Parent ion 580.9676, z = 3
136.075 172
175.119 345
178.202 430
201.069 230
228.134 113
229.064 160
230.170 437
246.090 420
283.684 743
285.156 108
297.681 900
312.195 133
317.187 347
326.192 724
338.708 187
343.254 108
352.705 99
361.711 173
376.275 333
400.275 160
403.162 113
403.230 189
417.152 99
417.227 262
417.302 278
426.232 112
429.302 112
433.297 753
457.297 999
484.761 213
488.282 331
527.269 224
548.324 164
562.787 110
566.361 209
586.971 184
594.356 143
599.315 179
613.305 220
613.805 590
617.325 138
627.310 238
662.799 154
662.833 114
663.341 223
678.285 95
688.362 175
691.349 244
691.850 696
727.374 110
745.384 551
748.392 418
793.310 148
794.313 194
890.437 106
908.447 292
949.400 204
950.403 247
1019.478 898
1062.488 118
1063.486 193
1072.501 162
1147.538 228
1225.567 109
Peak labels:
ion	m/z
y1	175.119
y4	488.282
y5	617.325
y6	688.362
y7	745.384
y8	908.447
y9	1019.478
y11	1147.538
b1	343.254
b2	400.275
b3	457.297
b4	594.356
b4++	297.681
b5++	326.192
b6++	361.711
b7++	417.227
b9++	527.269
b10++	562.787
b11++	627.310
b12++	662.833
y5-H2O	599.315
y7-H2O	727.374
y8-H2O	890.437
y10-H2O	1072.501
y13-NH3++	662.799
b5-H2O++	317.187
b6-H2O++	352.705
a3	429.302
a4	566.361
internal-GAE(-h2o)Y	403.162
imm. Y	136.075
cleaved tag	230.170
Likeliest peptide: (tmt)-IGGHGAE(-h2o)YGAEALER [90%]
Calculated mass: 1739.8794 Da
Precursor error: +0.9 ppm
Explained intensity: 52%
Measured neutral mass: 1739.881 Da
Order not fixed by the main ion series: L13-E14

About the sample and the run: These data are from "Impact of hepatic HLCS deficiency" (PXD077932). The sample under study is from Mus musculus. Recorded for this sample: run type: fraction series; material: liver; genotype: Hlcs floxed; time: 24 h fasted; tmt mix: eGFP-injected control and iCre-injected Hlcs liver knockout; fraction: 21. Protease: trypsin. The fragmentation method was HCD, and the measurements were made on Orbitrap Fusion Lumos.